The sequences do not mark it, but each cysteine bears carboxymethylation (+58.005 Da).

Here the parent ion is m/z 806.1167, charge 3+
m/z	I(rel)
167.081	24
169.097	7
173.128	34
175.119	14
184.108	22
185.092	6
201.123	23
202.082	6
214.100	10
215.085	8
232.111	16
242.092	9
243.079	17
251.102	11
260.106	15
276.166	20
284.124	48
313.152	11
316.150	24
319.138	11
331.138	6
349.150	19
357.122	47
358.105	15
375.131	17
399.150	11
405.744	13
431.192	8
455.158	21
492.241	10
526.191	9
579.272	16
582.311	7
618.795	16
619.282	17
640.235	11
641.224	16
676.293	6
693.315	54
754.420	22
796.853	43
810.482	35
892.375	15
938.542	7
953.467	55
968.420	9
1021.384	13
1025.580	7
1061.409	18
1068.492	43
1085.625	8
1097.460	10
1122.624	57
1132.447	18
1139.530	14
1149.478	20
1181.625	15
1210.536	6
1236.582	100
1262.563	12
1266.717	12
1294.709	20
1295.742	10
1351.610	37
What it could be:
  RPASTAGLPTATGLPSGAPPGVATIR - 90%
PTMs: none; Calculated mass: 2415.3234 Da; Backbone bonds with an ion: 7 of 25; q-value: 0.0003; Residues whose order the peaks leave open: R1-L8, P9-G13, G17-A18, P19-I25
Peaks accounted for: 1122.624: y12, 810.482: y8, 754.420: b8, 1294.709: b14, 1181.625: b13, 175.119: y1, 405.744: y8 2+, 1266.717: a14, 938.542: y10, 1025.580: y11, 582.311: b13-H2O 2+
Likely co-fragmented peptide: QMDPADFINSSETR, charge 2, m/z 805.86; its peaks: 260.106: b2, 276.166: y2, 375.131: b3, 492.241: y4, 579.272: y5, 693.315: y6, 953.467: y8, 1068.492: y9, 1139.530: y10, 1236.582: y11, 1351.610: y12

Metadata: Species in the dataset: Callithrix jacchus and Mus musculus. Proteolysis: trypsin. Spectra were recorded on Q Exactive HF-X using HCD fragmentation.